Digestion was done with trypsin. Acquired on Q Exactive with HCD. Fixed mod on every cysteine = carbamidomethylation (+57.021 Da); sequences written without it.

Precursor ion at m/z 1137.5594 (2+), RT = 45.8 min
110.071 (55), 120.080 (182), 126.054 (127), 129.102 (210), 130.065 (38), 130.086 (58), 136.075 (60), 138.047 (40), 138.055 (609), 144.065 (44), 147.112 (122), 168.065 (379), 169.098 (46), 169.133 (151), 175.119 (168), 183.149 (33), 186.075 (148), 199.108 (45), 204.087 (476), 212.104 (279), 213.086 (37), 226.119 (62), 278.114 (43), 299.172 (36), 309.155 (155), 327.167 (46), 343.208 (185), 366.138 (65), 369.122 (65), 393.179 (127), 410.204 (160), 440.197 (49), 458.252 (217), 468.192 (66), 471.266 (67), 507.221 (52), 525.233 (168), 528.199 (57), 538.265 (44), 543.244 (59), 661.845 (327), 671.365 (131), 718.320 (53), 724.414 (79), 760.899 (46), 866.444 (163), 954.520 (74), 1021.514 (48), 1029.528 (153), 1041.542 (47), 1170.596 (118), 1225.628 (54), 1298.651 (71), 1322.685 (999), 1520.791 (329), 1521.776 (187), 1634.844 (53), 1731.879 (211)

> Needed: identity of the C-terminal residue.
Arginine [R].

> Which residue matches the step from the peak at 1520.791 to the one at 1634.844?
Delta = 114.053; match: asparagine (N) (residue mass 114.043).

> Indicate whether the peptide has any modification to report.
No, none.

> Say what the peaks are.
175.119 y1+, 226.119 internal-PAG, 309.155 internal-PNP, 327.167 internal-PAGT, 410.204 internal-TPNP, 458.252 y3+, 525.233 b6-H2O+, 538.265 internal-PAGTPN, 543.244 b6+, 661.845 y13++, 671.365 y6+, 760.899 y15++, 866.444 y17++, 954.520 y9+, 1029.528 y21++, 1041.542 y10+, 1225.628 y12+, 1322.685 y13+, 1520.791 y15+, 1634.844 y16+, 1731.879 y17+

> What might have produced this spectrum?
ESPAGTPNPTPPSSPSVGGVPWR
Estimated probability: 99%

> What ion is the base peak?
That peak, m/z 1322.685, is y13+: the last 13 residues (PPSSPSVGGVPWR), charge 1+.

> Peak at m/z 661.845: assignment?
m/z 661.845 is due to y13++, that is, the last 13 residues (PPSSPSVGGVPWR), charge 2+.

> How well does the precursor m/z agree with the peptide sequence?
The error is -1.5 ppm, given a calculated m/z of 1137.5611.

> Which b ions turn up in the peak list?
b6.